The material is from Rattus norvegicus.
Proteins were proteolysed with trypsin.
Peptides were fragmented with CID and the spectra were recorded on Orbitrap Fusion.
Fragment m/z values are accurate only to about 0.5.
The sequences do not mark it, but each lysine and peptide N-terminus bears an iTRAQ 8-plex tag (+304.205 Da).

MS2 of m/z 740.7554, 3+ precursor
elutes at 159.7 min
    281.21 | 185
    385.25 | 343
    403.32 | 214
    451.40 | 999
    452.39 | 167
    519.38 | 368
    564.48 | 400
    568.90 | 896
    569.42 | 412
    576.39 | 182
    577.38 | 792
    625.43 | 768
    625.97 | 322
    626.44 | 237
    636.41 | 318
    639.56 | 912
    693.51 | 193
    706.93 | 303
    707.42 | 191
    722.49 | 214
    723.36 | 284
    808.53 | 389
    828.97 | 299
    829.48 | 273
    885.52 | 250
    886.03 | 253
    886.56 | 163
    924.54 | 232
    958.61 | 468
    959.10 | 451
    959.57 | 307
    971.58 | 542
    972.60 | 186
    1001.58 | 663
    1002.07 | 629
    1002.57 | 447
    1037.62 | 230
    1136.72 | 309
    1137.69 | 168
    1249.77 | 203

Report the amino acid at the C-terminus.
Lysine, K.

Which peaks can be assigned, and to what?
451.40 -> y1, 452.39 -> y1+i, 519.38 -> b8²⁺, 564.48 -> y2, 568.90 -> b9²⁺, 625.43 -> b10²⁺, 693.51 -> y3, 706.93 -> b11²⁺, 808.53 -> y4, 828.97 -> b13²⁺, 885.52 -> b14²⁺, 924.54 -> b7, 971.58 -> y5, 972.60 -> y5+i, 1037.62 -> b8, 1136.72 -> b9, 1137.69 -> b9+i, 1249.77 -> b10

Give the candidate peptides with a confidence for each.
GMGGAFVLVLYDEIK (0.99)

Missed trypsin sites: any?
It has none.

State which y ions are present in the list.
y1, y2, y3, y4 and y5.